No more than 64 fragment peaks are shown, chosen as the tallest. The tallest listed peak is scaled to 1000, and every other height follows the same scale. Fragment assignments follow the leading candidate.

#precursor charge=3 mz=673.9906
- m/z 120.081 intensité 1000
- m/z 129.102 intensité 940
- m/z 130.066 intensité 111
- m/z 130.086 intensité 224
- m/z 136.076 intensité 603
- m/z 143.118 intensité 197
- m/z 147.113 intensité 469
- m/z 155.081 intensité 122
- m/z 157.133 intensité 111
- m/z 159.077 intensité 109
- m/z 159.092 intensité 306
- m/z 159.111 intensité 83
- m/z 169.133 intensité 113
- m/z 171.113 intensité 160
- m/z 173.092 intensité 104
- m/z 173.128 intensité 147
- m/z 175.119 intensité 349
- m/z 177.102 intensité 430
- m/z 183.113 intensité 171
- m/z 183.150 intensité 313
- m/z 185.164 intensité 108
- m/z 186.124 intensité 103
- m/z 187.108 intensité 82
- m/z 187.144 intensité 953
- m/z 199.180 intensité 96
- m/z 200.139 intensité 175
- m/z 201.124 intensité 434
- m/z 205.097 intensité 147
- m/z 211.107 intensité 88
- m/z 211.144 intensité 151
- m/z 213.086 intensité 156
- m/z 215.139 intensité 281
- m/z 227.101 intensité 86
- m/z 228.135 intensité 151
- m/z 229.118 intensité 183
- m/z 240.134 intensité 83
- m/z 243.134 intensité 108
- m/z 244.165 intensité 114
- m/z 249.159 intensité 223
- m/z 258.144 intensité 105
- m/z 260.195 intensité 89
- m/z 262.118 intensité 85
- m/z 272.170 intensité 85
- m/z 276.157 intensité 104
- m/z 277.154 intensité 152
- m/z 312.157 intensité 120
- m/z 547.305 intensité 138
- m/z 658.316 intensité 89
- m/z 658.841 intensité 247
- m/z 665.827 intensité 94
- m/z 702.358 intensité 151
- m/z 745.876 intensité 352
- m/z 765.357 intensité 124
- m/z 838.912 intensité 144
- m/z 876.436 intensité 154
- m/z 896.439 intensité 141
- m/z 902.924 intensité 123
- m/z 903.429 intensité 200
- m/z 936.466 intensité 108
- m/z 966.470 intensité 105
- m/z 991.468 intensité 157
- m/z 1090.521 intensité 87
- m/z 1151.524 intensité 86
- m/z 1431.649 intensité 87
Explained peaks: 175.119: y(1) +R; 966.470: y(8); 658.841: y(11)++ +PPR; 702.358: y(12)++ +S; 745.876: y(13)++ +S; 838.912: y(14)++ +W; 229.118: b(2) +EV; 211.107: b(2)-H2O; 201.124: a(2); 120.081: imm(F); 159.092: imm(W)
Proposed peptide: EVDWSSPPRPPSEFFSR
Confidence: high, 90%
Mods: none
Monoisotopic mass: 2018.9486 Da
Intensity explained: 26%
Measured neutral mass: 2018.950 Da
Residues whose order the peaks leave open: E1-V2, P7-R9, P10-S16

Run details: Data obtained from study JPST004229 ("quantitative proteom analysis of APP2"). The sample was prepared from Arabidopsis thaliana. The peptides result from digestion with trypsin. Note that the data were acquired on Orbitrap Exploris 480 with HCD fragmentation.